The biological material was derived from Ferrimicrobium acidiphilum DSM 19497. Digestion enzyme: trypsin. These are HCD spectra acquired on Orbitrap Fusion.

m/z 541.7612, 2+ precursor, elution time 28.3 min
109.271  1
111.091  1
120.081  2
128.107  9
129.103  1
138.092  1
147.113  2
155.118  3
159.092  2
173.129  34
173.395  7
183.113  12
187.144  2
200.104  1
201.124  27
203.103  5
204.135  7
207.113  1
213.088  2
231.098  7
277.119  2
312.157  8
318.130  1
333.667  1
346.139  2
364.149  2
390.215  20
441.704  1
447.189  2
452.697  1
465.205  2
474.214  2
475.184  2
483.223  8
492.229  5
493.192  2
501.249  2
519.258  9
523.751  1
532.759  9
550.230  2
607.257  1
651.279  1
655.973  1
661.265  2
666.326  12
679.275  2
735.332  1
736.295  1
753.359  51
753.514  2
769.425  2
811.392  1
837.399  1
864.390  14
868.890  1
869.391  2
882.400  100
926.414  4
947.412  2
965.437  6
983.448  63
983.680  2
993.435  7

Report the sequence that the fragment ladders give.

The precursor m/z of 541.7612 at charge 2+ translates to a neutral mass of 1081.508 Da.

y series (read from the C-terminus; start 19.018, water plus a proton):
y1 147.113: +128.095 = K
y2 204.135: +57.022 = G
y3 390.215: +186.080 = W
y4 519.258: +129.043 = E
y5 666.326: +147.068 = F
y6 753.359: +87.033 = S
y7 882.400: +129.041 = E
y8 983.448: +101.048 = T
From the end of the y ladder to the whole peptide (MH+): 99.07 = V

Calculated mass 1081.508 Da; matched peptide VTESFEWGK.

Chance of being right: 99%
Peak annotations:
120.081  imm(F)
129.103  y1-H2O
147.113  y1
159.092  imm(W)
173.129  a2
183.113  b2-H2O
201.124  b2
203.103  internal-TE-CO
204.135  y2
213.088  internal-TE-H2O
231.098  internal-TE
277.119  internal-FE
312.157  b3-H2O
318.130  internal-TES
333.667  y5 2+
346.139  internal-ESF-H2O
364.149  internal-ESF
390.215  y3
441.704  y7 2+
483.223  y8-H2O 2+
492.229  y8 2+
493.192  internal-ESFE
501.249  y4-H2O
519.258  y4
532.759  prec-H2O 2+
550.230  internal-SFEW
666.326  y5
753.359  y6
864.390  y7-H2O
882.400  y7
965.437  y8-H2O
983.448  y8